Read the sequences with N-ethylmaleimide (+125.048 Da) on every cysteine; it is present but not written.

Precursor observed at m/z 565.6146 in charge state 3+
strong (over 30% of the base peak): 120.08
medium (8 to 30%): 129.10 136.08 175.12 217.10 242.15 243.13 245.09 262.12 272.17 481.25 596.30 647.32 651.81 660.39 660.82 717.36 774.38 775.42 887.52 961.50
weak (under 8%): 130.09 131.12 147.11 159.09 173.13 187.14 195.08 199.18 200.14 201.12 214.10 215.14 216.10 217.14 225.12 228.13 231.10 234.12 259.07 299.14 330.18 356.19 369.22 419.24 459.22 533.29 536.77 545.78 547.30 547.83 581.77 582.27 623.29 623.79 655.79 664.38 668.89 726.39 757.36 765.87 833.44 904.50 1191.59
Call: FNLETEWKNNFPR (99%)
Modifications: none
Monoisotopic mass: 1693.8213 Da
Precursor error: +0.4 ppm
Matched intensity: 62%
Neutral mass: 1693.822 Da
Residues whose order the peaks leave open: none
Fragment ions: 175.12 [y(1)]; 272.17 [y(2)]; 419.24 [y(3)]; 533.29 [y(4)]; 647.32 [y(5)]; 775.42 [y(6)]; 961.50 [y(7)]; 481.25 [y(7)(2+)]; 545.78 [y(8)(2+)]; 1191.59 [y(9)]; 596.30 [y(9)(2+)]; 660.82 [y(10)(2+)]; 717.36 [y(11)(2+)]; 774.38 [y(12)(2+)]; 262.12 [b(2)]; 536.77 [y(8)-H2O(2+)]; 651.81 [y(10)-H2O(2+)]; 765.87 [y(12)-NH3(2+)]; 245.09 [b(2)-NH3]; 234.12 [a(2)]; 200.14 [int NL-CO]; 215.14 [int LE-CO]; 225.12 [int LE-H2O]; 228.13 [int NL]; 231.10 [int ET]; 243.13 [int LE]; 120.08 [immonium F]; 159.09 [immonium W]

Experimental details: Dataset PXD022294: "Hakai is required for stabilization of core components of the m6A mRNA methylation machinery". Source organism: Drosophila melanogaster. The sample: strain: S2R+; material: cells; genotype: control knockdown (lacZ dsRNA). Enzyme: trypsin. Spectra were recorded on Q Exactive Plus using HCD fragmentation.